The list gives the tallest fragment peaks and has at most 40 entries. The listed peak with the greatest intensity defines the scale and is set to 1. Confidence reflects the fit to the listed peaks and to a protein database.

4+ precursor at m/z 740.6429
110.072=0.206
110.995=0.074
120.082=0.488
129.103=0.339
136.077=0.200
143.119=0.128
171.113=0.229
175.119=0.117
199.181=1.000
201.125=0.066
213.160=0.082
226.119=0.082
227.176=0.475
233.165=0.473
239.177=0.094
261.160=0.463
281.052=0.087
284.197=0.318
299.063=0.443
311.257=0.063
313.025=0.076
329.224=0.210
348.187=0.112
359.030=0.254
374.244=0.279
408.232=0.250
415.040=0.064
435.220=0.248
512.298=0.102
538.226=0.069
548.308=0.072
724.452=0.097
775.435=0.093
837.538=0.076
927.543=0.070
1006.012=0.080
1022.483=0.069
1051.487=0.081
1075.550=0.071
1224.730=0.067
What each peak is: {"261.160": "y2 +NK", "348.187": "y3 +S", "435.220": "y4 +S", "548.308": "y5 +L", "775.435": "y7 +NL", "227.176": "b2 +LL", "374.244": "b3 +F", "129.103": "y1-H2O", "927.543": "y9-H2O", "199.181": "a2", "143.119": "int LG-CO", "171.113": "int LG", "201.125": "int LS", "284.197": "int LLG", "408.232": "int FIF", "110.072": "Imm-H", "120.082": "Imm-F"}
Best candidate: LLFIFLLGHDIDFGHM[+15.9949]EAVNLLSSNK, 0.90
Formula: C137H211N33O38S | Precursor error: +3.8 ppm | Share of listed intensity explained: 61% | Bond coverage: 7 of 25 | Source protein: AP-2 complex subunit alpha-1 (AP2A1, O95782) | Position in protein: 62-87 | Precursor neutral mass: 2958.542 Da

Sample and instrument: Sample from Homo sapiens. The digest was prepared with trypsin. The fragmentation method was HCD.